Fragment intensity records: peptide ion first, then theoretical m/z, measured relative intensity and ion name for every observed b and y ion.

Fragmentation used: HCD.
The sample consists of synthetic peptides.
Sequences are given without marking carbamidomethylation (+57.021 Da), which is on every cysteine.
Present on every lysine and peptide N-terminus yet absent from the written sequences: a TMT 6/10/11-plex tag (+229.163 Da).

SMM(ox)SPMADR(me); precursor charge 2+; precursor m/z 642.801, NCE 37
(189.135 100)(y1)  (304.162 3)(y2)  (317.202 21)(b1)  (375.199 2)(y3)  (448.243 16)(b2)
(506.239 1)(y4)  (595.278 4)(b3)  (603.292 22)(y5)  (682.310 9)(b4)  (690.324 11)(y6)
(910.403 2)(b6)  (968.400 2)(y8)  (981.440 1)(b7)  (1096.467 4)(b8)

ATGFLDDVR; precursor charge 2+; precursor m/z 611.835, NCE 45
(175.119 39)(y1)  (274.187 100)(y2)  (301.207 13)(b1)  (389.214 9)(y3)  (402.255 6)(b2)
(459.276 13)(b3)  (606.345 16)(b4)  (617.325 1)(y5)  (719.429 2)(b5)  (821.415 1)(y7)
(834.456 6)(b6)  (922.463 1)(y8)  (949.483 8)(b7)

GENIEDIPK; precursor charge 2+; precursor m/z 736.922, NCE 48
(287.192 26)(b1)  (376.276 45)(y1)  (416.234 48)(b2)  (473.328 100)(y2)  (530.277 81)(b3)
(586.413 11)(y3)  (643.361 18)(b4)  (701.440 2)(y4)  (772.404 19)(b5)  (830.482 2)(y5)
(887.431 80)(b6)  (1000.515 3)(b7)

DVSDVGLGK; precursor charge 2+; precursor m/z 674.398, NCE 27
(345.197 71)(b1)  (376.276 22)(y1)  (433.297 64)(y2)  (444.266 55)(b2)  (531.298 18)(b3)
(546.381 17)(y3)  (603.403 63)(y4)  (646.325 100)(b4)  (702.471 77)(y5)  (745.393 24)(b5)
(802.414 7)(b6)  (817.498 7)(y6)  (904.530 14)(y7)  (915.498 8)(b7)

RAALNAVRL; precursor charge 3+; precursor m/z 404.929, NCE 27
(132.102 24)(y1)  (193.639 14)(b1^2+)  (229.158 10)(b2^2+)  (264.676 9)(b3^2+)  (288.203 13)(y2)
(321.218 10)(b4^2+)  (378.240 28)(b5^2+)  (378.740 13)(y7^2+)  (387.271 37)(y3)  (413.758 100)(b6^2+)
(414.259 28)(y8^2+)  (458.309 48)(y4)  (463.293 55)(b7^2+)  (572.352 72)(y5)  (685.436 7)(y6)

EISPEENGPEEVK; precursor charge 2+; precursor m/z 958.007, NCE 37
(359.213 100)(b1)  (376.276 65)(y1)  (472.297 55)(b2)  (475.344 32)(y2)  (559.329 61)(b3)
(604.387 20)(y3)  (656.382 1)(b4)  (678.846 3)(y10^2+)  (733.429 3)(y4)  (785.424 17)(b5)
(830.482 21)(y5)  (887.504 33)(y6)  (914.467 16)(b6)  (1001.547 19)(y7)  (1028.510 14)(b7)
(1085.531 12)(b8)  (1130.589 8)(y8)  (1182.584 2)(b9)  (1259.632 3)(y9)  (1311.627 4)(b10)
(1356.684 21)(y10)  (1440.669 8)(b11)  (1443.716 10)(y11)  (1539.738 3)(b12)  (1556.801 4)(y12)

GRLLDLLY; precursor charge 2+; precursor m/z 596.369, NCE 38
(182.081 6)(y1)  (295.165 4)(y2)  (335.234 2)(b4^2+)  (392.748 100)(b5^2+)  (449.290 19)(b6^2+)
(505.832 16)(b7^2+)  (784.488 10)(b5)  (897.572 6)(b6)  (1010.656 2)(b7)

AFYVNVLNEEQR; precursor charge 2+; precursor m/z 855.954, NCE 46
(175.119 50)(y1)  (301.207 100)(b1)  (303.178 40)(y2)  (432.220 12)(y3)  (448.276 82)(b2)
(561.263 5)(y4)  (611.339 75)(b3)  (675.306 5)(y5)  (710.407 36)(b4)  (788.390 4)(y6)
(824.450 52)(b5)  (887.458 2)(y7)  (923.519 6)(b6)  (1001.501 3)(y8)  (1100.569 2)(y9)
(1263.633 1)(y10)

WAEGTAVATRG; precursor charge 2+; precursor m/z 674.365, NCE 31
(416.250 5)(b1)  (487.287 2)(b2)  (616.329 3)(b3)  (636.849 4)(b10^2+)  (675.378 100)(y7)
(732.400 4)(y8)  (774.398 1)(b5)  (845.435 3)(b6)  (861.442 2)(y9)  (932.480 4)(y10)
(944.504 2)(b7)  (1015.541 1)(b8)

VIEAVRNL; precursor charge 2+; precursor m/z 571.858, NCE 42
(132.102 10)(y1)  (246.145 8)(y2)  (329.239 55)(b1)  (402.246 9)(y3)  (442.323 29)(b2)
(449.290 24)(b6^2+)  (501.314 9)(y4)  (506.311 7)(b7^2+)  (571.365 88)(b3)  (572.352 100)(y5)
(642.402 96)(b4)  (701.394 26)(y6)  (741.471 28)(b5)  (814.478 25)(y7)

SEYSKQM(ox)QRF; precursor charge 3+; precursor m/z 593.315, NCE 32
(166.086 9)(y1)  (317.202 7)(b1)  (322.187 5)(y2)  (446.245 33)(b2)  (450.246 7)(y3)
(527.303 65)(b5^2+)  (541.803 9)(y6^2+)  (585.319 7)(y7^2+)  (591.332 100)(b6^2+)  (609.308 14)(b3)
(664.850 30)(b7^2+)  (666.850 23)(y8^2+)  (728.879 23)(b8^2+)  (731.372 9)(y9^2+)

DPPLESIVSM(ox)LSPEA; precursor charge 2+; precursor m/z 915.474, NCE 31
(219.098 6)(y2)  (316.150 100)(y3)  (345.197 15)(b1)  (403.182 16)(y4)  (652.387 5)(b4)
(781.429 12)(b5)  (868.461 16)(b6)  (981.545 21)(b7)  (1080.614 32)(b8)  (1167.646 11)(b9)
(1314.681 10)(b10)  (1427.765 11)(b11)  (1514.797 21)(b12)

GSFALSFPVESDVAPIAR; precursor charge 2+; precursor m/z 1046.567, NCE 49
(175.119 52)(y1)  (246.156 11)(y2)  (287.192 34)(b1)  (359.240 2)(y3)  (374.224 82)(b2)
(456.293 20)(y4)  (521.292 95)(b3)  (527.330 10)(y5)  (592.329 100)(b4)  (626.398 34)(y6)
(705.413 39)(b5)  (741.425 2)(y7)  (792.445 32)(b6)  (828.457 6)(y8)  (939.514 9)(b7)
(957.500 2)(y9)  (1056.568 2)(y10)  (1153.621 4)(y11)